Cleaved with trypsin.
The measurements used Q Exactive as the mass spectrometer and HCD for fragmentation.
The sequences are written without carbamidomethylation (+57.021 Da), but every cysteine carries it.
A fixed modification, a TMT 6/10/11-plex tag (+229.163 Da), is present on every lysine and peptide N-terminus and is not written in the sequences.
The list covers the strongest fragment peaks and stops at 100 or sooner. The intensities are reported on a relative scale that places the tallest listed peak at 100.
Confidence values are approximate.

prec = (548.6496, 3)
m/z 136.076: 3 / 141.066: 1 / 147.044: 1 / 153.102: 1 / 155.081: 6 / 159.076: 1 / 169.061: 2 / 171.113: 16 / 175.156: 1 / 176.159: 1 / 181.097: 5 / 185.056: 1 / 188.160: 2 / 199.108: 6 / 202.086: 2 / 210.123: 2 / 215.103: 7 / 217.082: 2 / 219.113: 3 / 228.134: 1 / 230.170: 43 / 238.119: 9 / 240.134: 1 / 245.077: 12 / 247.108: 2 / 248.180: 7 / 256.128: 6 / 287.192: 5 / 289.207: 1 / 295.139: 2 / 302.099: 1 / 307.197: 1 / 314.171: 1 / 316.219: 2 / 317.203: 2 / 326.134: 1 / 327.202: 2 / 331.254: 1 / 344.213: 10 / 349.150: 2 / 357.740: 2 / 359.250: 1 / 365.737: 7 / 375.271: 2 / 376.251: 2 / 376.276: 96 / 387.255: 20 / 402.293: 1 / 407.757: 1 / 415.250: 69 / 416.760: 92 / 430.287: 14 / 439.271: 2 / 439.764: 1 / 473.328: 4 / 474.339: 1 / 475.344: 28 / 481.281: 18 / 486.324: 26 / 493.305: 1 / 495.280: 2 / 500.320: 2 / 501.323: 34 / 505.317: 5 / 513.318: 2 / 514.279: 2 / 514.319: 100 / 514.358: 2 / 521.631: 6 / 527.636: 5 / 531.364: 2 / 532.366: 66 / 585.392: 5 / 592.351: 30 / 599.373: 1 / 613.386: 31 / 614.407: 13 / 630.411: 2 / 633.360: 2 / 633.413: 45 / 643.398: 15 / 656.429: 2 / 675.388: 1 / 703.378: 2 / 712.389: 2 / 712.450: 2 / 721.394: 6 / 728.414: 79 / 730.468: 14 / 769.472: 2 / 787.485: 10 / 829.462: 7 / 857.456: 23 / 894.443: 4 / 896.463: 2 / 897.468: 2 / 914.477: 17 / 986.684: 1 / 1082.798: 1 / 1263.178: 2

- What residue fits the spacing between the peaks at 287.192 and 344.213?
  Delta = 57.021; match: glycine (G) (residue mass 57.021).

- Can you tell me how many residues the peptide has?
  Residue count: 13.

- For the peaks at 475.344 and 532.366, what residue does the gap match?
  The spacing of 57.022 matches glycine (G), whose residue mass is 57.021.

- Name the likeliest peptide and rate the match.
  GGAVVDEGPTGVK (prob. 99%)

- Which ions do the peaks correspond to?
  [(141.066, "internal-TG-18"), (155.081, "internal-GP"), (159.076, "internal-TG"), (171.113, "internal-AV"), (181.097, "internal-PT-18"), (199.108, "internal-PT"), (215.103, "internal-VD"), (217.082, "internal-DE-28"), (228.134, "internal-GAV"), (230.170, "intact tag"), (238.119, "internal-GPT-18"), (245.077, "internal-DE"), (256.128, "internal-GPT"), (287.192, "b1"), (302.099, "internal-DEG"), (314.171, "internal-VVD"), (316.219, "a2"), (327.202, "internal-GAVV"), (344.213, "b2"), (359.250, "y1-17"), (365.737, "y5^2"), (376.276, "y1"), (387.255, "a3"), (415.250, "b3"), (475.344, "y2"), (486.324, "a4"), (514.319, "b4"), (514.358, "y3-18"), (532.366, "y3"), (585.392, "a5"), (613.386, "b5"), (633.413, "y4"), (712.450, "y5-18"), (728.414, "b6"), (730.468, "y5"), (769.472, "y6-18"), (787.485, "y6"), (829.462, "a7"), (857.456, "b7"), (896.463, "b8-18"), (914.477, "b8")]